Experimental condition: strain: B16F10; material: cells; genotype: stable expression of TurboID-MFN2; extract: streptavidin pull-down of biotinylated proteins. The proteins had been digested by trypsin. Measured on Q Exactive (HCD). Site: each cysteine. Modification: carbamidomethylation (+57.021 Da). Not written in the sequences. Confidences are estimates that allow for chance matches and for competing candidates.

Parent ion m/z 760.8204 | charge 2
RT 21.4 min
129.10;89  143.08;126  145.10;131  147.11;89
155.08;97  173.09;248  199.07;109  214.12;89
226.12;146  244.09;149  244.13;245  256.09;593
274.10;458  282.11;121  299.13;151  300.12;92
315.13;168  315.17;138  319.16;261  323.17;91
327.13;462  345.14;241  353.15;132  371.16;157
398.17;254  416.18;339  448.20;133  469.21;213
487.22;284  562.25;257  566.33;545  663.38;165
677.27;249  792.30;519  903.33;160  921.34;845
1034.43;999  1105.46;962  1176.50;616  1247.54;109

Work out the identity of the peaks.
y1 +K 147.11; y3 +GD 319.16; y4 +E 448.20; y5 +N 562.25; y6 +D 677.27; y7 +D 792.30; y8 +E 921.34; y9 +L 1034.43; y10 +A 1105.46; y11 +A 1176.50; y12 +A 1247.54; b3 +GDT 274.10; b4 +A 345.14; b5 +A 416.18; b6 +A 487.22; y1-H2O 129.10; y2-H2O 244.13; y8-H2O 903.33; b3-H2O 256.09; b4-H2O 327.13; b5-H2O 398.17; b6-H2O 469.21; AA internal 143.08; TA-CO internal 145.10; TA-H2O internal 155.08; TA internal 173.09; AAA internal 214.12; NE internal 244.09; TAAA internal 315.17

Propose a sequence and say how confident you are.
GDTAAALEDDNEGDK
Probability correct: 99%
Runners-up: none in contention